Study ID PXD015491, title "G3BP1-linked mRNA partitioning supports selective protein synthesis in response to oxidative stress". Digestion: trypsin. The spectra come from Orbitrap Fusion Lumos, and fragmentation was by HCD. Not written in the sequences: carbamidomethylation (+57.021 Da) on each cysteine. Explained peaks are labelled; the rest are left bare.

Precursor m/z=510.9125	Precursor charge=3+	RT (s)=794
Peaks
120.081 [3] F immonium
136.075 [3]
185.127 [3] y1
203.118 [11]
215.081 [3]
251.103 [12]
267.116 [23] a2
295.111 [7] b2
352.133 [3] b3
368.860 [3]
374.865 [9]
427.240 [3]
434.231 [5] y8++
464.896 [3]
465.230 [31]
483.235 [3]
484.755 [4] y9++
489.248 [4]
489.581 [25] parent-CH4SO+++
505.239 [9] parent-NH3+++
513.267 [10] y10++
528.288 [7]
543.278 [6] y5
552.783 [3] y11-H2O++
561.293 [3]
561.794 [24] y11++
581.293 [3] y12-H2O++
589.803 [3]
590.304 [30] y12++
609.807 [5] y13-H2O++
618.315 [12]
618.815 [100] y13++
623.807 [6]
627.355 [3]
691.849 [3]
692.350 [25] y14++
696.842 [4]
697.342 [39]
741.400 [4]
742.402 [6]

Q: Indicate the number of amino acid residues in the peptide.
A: 15 residues long.

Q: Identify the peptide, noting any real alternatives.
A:
#1 M[Oxidation]FGGPGTASR[Label:13C(6)15N(4)]PSSSR[Label:13C(6)15N(4)] 0.99

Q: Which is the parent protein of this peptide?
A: Vimentin (VIM, P08670), residues 14 to 28.

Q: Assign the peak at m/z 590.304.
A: At m/z 590.304: y12++, corresponding to the last 12 residues (GPGTASRPSSSR), charge 2+.

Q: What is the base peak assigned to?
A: It is y13++ at m/z 618.815: the last 13 residues (GGPGTASRPSSSR), charge 2+.

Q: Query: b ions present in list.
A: b2 and b3.